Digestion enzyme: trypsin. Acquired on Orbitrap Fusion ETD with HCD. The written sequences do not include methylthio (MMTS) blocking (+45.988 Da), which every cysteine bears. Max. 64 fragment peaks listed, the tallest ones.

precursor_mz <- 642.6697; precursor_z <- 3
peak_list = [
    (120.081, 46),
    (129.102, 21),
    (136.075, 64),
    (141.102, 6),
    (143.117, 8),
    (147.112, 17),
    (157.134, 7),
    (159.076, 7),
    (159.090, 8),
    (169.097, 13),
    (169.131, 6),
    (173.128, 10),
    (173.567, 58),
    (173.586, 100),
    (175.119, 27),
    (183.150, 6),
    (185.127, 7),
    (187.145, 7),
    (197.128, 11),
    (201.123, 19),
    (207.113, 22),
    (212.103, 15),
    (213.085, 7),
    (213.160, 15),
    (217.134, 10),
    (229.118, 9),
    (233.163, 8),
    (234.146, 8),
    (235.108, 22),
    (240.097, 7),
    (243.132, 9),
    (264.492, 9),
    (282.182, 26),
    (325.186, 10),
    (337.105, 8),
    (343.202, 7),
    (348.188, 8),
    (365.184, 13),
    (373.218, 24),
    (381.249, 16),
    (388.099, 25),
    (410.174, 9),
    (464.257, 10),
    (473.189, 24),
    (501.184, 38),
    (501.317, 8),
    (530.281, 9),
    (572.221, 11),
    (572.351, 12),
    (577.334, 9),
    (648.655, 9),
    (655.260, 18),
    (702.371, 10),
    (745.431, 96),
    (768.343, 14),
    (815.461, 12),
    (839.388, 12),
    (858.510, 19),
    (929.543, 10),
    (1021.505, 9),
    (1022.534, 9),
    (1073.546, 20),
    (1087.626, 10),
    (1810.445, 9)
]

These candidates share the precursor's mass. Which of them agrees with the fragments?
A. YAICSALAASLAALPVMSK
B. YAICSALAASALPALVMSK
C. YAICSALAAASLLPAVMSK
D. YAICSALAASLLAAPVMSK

Option B: YAICSALAASALPALVMSK.

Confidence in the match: 0.99
Ions assigned:
- 147.11: y1
- 234.15: y2
- 365.18: y3
- 464.26: y4
- 577.33: y5
- 745.43: y7
- 373.22: y7++
- 858.51: y8
- 929.54: y9
- 1087.63: y11
- 235.11: b2
- 348.19: b3
- 655.26: b6
- 768.34: b7
- 839.39: b8
- 129.10: y1-H2O
- 207.11: a2
- 282.18: ALP internal
- 381.25: PALV internal
- 136.08: Imm-Y